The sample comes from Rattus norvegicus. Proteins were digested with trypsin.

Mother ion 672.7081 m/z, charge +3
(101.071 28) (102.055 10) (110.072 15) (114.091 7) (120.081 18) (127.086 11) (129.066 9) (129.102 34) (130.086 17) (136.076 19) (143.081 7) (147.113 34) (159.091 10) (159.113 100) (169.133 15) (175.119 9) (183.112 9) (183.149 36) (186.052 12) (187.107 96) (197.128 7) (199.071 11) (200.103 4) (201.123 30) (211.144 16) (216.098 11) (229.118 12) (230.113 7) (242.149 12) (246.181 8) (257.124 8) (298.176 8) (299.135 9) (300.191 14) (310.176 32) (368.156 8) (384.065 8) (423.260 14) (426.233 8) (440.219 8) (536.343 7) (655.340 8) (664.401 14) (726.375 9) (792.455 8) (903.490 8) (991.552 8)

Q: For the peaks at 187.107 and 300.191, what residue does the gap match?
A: The match is leucine or isoleucine (L/I): gap 113.084, residue mass 113.084.

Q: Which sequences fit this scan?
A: SVLPISQTQAAQQGALLYK
Match confidence: near certain

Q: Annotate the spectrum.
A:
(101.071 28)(imm. Q) (102.055 10)(n/a) (110.072 15)(n/a) (114.091 7)(n/a) (120.081 18)(n/a) (127.086 11)(n/a) (129.066 9)(internal-GA) (129.102 34)(y1-18) (130.086 17)(y1-17) (136.076 19)(imm. Y) (143.081 7)(internal-AA) (147.113 34)(y1) (159.091 10)(n/a) (159.113 100)(a2) (169.133 15)(n/a) (175.119 9)(n/a) (183.112 9)(internal-IS-18) (183.149 36)(internal-LP-28) (186.052 12)(n/a) (187.107 96)(b2) (197.128 7)(n/a) (199.071 11)(n/a) (200.103 4)(internal-QA) (201.123 30)(internal-IS) (211.144 16)(internal-LP) (216.098 11)(internal-SQ) (229.118 12)(n/a) (230.113 7)(internal-QT) (242.149 12)(internal-GAL) (246.181 8)(n/a) (257.124 8)(internal-QQ) (298.176 8)(internal-PIS) (299.135 9)(n/a) (300.191 14)(b3) (310.176 32)(y2) (368.156 8)(n/a) (384.065 8)(n/a) (423.260 14)(y3) (426.233 8)(internal-PISQ) (440.219 8)(n/a) (536.343 7)(y4) (655.340 8)(internal-PISQTQ) (664.401 14)(y6) (726.375 9)(n/a) (792.455 8)(y7) (903.490 8)(y8-17) (991.552 8)(y9)

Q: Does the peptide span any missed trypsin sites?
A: Zero.